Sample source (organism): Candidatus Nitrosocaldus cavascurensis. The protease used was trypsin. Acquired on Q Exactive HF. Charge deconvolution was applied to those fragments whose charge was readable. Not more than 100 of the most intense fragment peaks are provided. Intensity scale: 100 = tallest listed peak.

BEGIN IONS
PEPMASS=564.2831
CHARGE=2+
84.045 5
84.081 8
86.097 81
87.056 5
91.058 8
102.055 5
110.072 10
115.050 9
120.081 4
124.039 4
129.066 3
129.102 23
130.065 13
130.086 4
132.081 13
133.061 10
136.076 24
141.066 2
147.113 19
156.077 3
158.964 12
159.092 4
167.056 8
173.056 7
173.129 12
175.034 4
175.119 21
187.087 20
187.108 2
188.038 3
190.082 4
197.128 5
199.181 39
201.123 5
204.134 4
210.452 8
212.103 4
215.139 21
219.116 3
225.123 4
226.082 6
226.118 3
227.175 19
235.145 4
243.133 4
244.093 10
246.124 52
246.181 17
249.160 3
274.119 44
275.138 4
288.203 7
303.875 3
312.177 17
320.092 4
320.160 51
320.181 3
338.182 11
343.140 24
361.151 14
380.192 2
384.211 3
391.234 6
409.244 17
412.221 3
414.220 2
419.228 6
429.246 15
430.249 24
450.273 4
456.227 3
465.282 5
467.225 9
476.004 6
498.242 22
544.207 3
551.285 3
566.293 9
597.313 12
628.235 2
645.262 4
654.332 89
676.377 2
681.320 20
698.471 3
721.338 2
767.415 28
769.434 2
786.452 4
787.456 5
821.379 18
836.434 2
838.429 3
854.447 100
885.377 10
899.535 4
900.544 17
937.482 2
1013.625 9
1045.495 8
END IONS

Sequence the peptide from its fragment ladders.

The precursor at m/z 564.2831 with charge 2+ has a neutral mass of 1126.552 Da.

Series: y; read from: C-terminus; start: water plus a proton (19.018):
y1 175.119: +156.101 = R
y2 312.177: +137.058 = H
y ion 498.242: +186.065 = possibly W, or A + D, or E + G
y ion 597.313: +99.071 = V
y ion 654.332: +57.019 = G
y ion 767.415: +113.083 = L/I
y ion 854.447: +87.032 = S
Subtracting the last y ion from MH+: 273.11 = possibly S + W

Reading from the N-terminal end, the b series starts at a proton (1.007):
b2 274.119: +273.112 = possibly S + W
b3 361.151: +87.032 = S

These steps get as far as {273.112}SLGV{186.065}HR, leaving the gaps open. L = Leu or Ile.

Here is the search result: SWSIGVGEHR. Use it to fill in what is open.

- SW: calculated 273.111, observed 273.112
- GE: calculated 186.064, observed 186.065
Its calculated mass is 1126.552 Da, and the precursor gives 1126.552.

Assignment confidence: 99%
Assigned peaks:
854.45,y8
654.33,y6
86.10,immonium L/I
246.12,a2
274.12,b2
767.42,y7
343.14,b3-H2O
498.24,y4
175.12,y1
312.18,y2
361.15,b3
173.13,int SI-CO
597.31,y5
110.07,immonium H
201.12,int SI
102.06,immonium E
84.05,immonium E-H2O
159.09,immonium W
384.21,y7²⁺
456.23,b4-H2O
836.43,y8-H2O